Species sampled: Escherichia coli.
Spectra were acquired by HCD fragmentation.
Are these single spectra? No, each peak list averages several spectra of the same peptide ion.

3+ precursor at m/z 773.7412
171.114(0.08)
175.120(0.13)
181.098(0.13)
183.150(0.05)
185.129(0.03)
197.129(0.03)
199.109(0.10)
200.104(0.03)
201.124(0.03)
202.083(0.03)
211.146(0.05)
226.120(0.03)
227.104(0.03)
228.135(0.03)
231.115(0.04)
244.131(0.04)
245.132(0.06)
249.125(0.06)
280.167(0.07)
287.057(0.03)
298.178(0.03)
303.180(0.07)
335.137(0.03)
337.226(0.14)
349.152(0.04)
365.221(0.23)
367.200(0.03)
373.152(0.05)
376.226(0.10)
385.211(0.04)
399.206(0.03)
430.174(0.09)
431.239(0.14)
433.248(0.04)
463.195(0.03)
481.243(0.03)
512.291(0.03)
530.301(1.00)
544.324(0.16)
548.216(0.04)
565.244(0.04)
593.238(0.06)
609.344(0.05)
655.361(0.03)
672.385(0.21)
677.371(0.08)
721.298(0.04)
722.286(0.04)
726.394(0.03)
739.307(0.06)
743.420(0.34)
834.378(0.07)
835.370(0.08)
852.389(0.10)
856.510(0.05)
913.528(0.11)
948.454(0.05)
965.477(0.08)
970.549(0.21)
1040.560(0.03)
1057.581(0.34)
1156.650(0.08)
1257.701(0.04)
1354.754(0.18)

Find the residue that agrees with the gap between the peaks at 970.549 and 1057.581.
Gap of 87.032 observed, consistent with residue mass 87.032 for serine (S).

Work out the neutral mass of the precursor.
With 1.00728 as the proton mass, (m/z − 1.00728) × 3 = 2318.202 Da.

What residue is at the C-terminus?
R, that is, arginine.

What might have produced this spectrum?
* EFNGYQIIPTVSGGLAQIQQR (confidence 99%)

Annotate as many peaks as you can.
743.420 (y6+), 1057.581 (y10+), 672.385 (y5+), 970.549 (y9+), 1354.754 (y13+), 544.324 (y4+), 431.239 (y3+), 181.098 (internal-PT-H2O), 175.120 (y1+), 913.528 (y8+), 199.109 (internal-PT), 852.389 (b7+), 430.174 (b4-H2O+), 171.114 (internal-GL), 835.370 (b7-NH3+), 965.477 (b8+), 1156.650 (y11+), 280.167 (internal-PTV-H2O), 303.180 (y2+), 834.378 (b7-H2O+), 593.238 (b5-H2O+), 249.125 (a2+), 739.307 (b6+), 856.510 (y7+), 211.146 (internal-IP), 183.150 (internal-IP-CO), 948.454 (b8-NH3+), 373.152 (b3-H2O+), 1257.701 (y12+), 722.286 (b6-NH3+), 349.152 (internal-GYQ), 244.131 (internal-VSG), 385.211 (internal-PTVS), 721.298 (b6-H2O+), 298.178 (internal-PTV), 726.394 (y6-NH3+), 655.361 (y5-NH3+), 200.104 (internal-AQ), 228.135 (internal-GGL), 202.083 (internal-SGG), 185.129 (internal-LA), 1040.560 (y10-NH3+), 463.195 (internal-NGYQ), 226.120 (internal-VSG-H2O), 335.137 (internal-NGY), 201.124 (internal-TV)